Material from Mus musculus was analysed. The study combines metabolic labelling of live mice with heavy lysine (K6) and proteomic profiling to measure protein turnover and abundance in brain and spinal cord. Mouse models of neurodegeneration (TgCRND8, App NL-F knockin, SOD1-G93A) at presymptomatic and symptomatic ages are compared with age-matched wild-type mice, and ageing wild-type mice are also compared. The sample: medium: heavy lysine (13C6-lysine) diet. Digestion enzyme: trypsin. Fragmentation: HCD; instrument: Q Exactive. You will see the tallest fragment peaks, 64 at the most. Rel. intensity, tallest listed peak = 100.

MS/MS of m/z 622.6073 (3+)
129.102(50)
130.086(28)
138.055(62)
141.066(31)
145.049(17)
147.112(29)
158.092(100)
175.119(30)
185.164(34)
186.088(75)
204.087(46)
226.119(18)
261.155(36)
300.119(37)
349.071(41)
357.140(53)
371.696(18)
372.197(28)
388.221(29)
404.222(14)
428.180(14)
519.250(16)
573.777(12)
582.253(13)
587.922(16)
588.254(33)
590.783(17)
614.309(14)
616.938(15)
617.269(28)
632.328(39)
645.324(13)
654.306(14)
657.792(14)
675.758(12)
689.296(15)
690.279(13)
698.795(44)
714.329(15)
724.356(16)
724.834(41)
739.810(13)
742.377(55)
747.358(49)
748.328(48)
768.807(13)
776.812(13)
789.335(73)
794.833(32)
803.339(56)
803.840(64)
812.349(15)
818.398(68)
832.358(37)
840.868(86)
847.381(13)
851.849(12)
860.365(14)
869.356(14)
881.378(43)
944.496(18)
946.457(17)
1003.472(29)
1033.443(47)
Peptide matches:
1) NAGQVVSPQSAPAC[+57.0215]AENK plus a calcium ion in place of two protons (+37.947 Da), site not determined | very low
Precursor neutral mass: 1864.800 Da
Fragment ions: 158.09 [a2], 840.87 [y16(2+)], 186.09 [b2], 803.84 [y15-NH3(2+)], 129.10 [y1-H2O], 748.33 [y14(2+)], 698.80 [y13(2+)], 832.36 [y16-NH3(2+)], 261.16 [y2], 147.11 [y1], 130.09 [y1-NH3], 617.27 [p-NH3(3+)+i], 812.35 [y15(2+)], 616.94 [p-NH3(3+)], 690.28 [y13-NH3(2+)], 739.81 [y14-NH3(2+)]